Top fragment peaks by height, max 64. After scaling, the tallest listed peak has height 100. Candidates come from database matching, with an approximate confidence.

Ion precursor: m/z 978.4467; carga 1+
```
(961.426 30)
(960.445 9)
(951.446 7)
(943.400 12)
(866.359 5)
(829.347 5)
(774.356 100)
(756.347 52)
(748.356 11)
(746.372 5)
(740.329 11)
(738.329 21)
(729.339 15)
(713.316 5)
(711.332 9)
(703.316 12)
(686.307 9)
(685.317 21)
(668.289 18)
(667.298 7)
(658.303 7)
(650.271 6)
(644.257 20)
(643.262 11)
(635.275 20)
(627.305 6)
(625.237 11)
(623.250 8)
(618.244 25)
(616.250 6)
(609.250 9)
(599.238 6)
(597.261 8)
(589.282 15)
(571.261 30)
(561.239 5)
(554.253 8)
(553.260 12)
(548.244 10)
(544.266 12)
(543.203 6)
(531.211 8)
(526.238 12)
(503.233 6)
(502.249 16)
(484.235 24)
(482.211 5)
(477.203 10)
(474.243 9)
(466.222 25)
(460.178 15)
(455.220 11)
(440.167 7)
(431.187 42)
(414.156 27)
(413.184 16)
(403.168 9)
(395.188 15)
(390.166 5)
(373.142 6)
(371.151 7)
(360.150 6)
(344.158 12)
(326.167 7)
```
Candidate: ETISASNAW, probability 0.99
Modified residues: none | Theoretical neutral mass: 977.4454 Da | Precursor error: -6.1 ppm | Explained intensity: 49% | Bonds covered: 7 of 8 | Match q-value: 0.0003 | Species: Homo sapiens
Peak identities: y3 390.166, y4 477.203, y5 548.244, y6 635.275, y7 748.356, b5 502.249, b6 589.282, b7 703.316, b8 774.356, y4-NH3 460.178, y5-NH3 531.211, y6-NH3 618.244, b5-H2O 484.235, b6-H2O 571.261, b7-H2O 685.317, b7-NH3 686.307, b8-H2O 756.347, a8 746.372, prec-H2O 960.445, prec-NH3 961.426, internal ASNA 344.158, internal SASN 360.150

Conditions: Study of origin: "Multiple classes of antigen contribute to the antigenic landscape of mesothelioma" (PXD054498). Source species: Homo sapiens. The study maps the HLA class I immunopeptidome of mesothelioma to find candidate vaccine antigens such as cancer-testis antigens, endogenous retrovirus peptides and modified peptides. This deposit holds four pleural effusion cell samples, one per patient with epithelioid mesothelioma, each analysed once; there is no control group. The sample: material: pleural effusion cells; clinical group: epithelioid malignant pleural mesothelioma; extract: HLA class I peptides (W6/32 immunoprecipitation). Protease treatment was omitted before the peptides were measured. MS used: Bruker Daltonics timsTOF series.